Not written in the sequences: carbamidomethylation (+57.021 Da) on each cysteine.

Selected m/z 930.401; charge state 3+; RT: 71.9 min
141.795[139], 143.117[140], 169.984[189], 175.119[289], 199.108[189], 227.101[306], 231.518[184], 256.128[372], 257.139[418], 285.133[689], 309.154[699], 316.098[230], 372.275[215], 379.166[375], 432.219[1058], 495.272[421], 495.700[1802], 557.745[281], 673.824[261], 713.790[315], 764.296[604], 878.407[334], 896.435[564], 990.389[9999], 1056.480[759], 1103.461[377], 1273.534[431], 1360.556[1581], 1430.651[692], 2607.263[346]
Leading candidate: HFPLCQLCGCSPAGTLPEGCDEAGR
Estimated probability: 90%
Alternative assignments: nothing close
Elemental formula: C114H177N35O39S4 | Share of listed intensity explained: 82% | Bonds covered: 11 of 24 | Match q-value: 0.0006 | Source protein: Laminin subunit alpha-5 (LAMA5, O15230) | Organism: Homo sapiens | Termini: one end was not made by the enzyme | Order taken from the database: H1-F2, P3-L4, C5-L7, G9-C10, P12-T15, P17-E18, G19-D21, E22-G24
Annotation: 175.12 (y1), 432.22 (y4), 764.30 (y7), 990.39 (y9), 495.70 (y9²⁺), 1103.46 (y10), 285.13 (b2), 495.27 (b4), 896.44 (b7), 1056.48 (b8), 1273.53 (b10), 1360.56 (b11), 257.14 (a2), 199.11 (PE-CO internal), 227.10 (PE internal), 256.13 (SPA internal)

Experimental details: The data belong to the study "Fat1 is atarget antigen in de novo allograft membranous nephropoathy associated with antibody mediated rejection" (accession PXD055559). The sample was taken from Homo sapiens. Sample conditions: material: kidney allograft glomeruli (laser-microdissected, FFPE). Digestion: trypsin. The mass spectrometer was Q Exactive.